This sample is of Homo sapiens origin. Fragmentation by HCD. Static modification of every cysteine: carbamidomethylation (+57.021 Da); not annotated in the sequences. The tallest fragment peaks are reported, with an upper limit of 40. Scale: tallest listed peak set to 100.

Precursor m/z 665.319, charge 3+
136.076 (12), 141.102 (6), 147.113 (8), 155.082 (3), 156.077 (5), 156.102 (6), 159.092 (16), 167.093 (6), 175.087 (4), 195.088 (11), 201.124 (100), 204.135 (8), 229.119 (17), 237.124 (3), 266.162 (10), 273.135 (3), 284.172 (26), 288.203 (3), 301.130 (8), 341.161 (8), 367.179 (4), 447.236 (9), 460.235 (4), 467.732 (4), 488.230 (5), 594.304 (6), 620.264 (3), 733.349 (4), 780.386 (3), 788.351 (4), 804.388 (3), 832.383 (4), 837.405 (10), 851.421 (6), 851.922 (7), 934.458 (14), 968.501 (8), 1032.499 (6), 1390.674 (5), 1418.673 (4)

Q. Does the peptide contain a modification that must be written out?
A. Affirmative: oxidation on M4.

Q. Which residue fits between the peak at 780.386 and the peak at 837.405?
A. The interval measures 57.019 and matches glycine (G), residue mass 57.021.

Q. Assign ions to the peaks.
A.
- y1, 147.113
- y2, 284.172
- y3, 447.236
- y4, 594.304
- y5, 780.386
- y6, 837.405
- y7, 934.458
- y7²⁺, 467.732
- b2, 229.119
- y2-H2O, 266.162
- a2, 201.124
- int(PG), 155.082
- int(YH-CO), 273.135
- int(YH), 301.130
- int(PGW), 341.161
- int(M[Oxidation]RPS), 488.230
- int(PGWFYH), 788.351
- Y immonium, 136.076
- W immonium, 159.092

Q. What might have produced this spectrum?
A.
1. DIIM[Oxidation]RPSCAPGWFYHK, very strong